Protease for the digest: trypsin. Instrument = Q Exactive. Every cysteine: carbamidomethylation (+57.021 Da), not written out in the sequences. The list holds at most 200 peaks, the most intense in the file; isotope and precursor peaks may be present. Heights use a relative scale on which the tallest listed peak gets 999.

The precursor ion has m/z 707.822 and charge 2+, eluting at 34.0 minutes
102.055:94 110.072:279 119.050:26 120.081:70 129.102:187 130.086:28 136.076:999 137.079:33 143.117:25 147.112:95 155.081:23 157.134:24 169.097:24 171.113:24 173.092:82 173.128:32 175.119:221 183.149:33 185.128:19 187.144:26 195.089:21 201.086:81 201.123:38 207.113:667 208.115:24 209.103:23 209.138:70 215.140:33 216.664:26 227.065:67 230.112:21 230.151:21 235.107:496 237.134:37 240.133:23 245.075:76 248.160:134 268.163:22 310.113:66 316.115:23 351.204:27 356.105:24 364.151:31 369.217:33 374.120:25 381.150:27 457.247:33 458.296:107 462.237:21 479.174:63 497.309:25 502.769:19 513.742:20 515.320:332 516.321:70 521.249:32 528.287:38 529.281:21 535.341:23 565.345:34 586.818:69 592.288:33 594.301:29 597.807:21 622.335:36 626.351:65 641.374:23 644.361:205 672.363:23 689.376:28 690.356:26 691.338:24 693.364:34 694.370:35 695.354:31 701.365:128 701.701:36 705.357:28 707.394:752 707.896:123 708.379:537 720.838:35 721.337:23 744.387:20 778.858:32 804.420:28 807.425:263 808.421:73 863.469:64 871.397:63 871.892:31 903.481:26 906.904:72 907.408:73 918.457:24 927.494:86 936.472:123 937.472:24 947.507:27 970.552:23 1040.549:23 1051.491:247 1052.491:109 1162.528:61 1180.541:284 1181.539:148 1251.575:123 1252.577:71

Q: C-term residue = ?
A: That is lysine (K).

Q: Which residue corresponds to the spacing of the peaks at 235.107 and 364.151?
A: Taking the difference yields 129.044, in agreement with glutamate (E), residue mass 129.043.

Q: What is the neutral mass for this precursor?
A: Evaluating 2 × (m/z − 1.00728) gives 1413.629 Da.

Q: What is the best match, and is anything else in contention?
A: YAEDEYEGPLTK [0.99]

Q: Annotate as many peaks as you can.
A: 147.112: y(1); 248.160: y(2); 458.296: y(4); 515.320: y(5); 644.361: y(6); 807.425: y(7); 936.472: y(8); 1051.491: y(9); 1180.541: y(10); 1251.575: y(11); 235.107: b(2); 364.151: b(3); 479.174: b(4); 129.102: y(1)-H2O; 130.086: y(1)-NH3; 230.151: y(2)-H2O; 497.309: y(5)-H2O; 626.351: y(6)-H2O; 918.457: y(8)-H2O; 1162.528: y(10)-H2O; 207.113: a(2); 155.081: int. GP; 173.092: int. AE-CO; 187.144: int. LT-CO; 201.086: int. AE; 215.140: int. LT; 227.065: int. ED-H2O; 245.075: int. ED; 268.163: int. GPL; 316.115: int. AED; 374.120: int. EDE; 102.055: imm(E); 136.076: imm(Y); 137.079: imm(Y) isotope; 208.115: a(2) isotope; 516.321: y(5) isotope; 808.421: y(7) isotope; 937.472: y(8) isotope; 1052.491: y(9) isotope; 1181.539: y(10) isotope; 1252.577: y(11) isotope

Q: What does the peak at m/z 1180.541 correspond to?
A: At m/z 1180.541 the ion is y(10), which denotes the last 10 residues (EDEYEGPLTK), charge 1+.

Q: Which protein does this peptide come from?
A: Endolytic murein transglycosylase (mltG, Q0RF67), residues 418 to 429.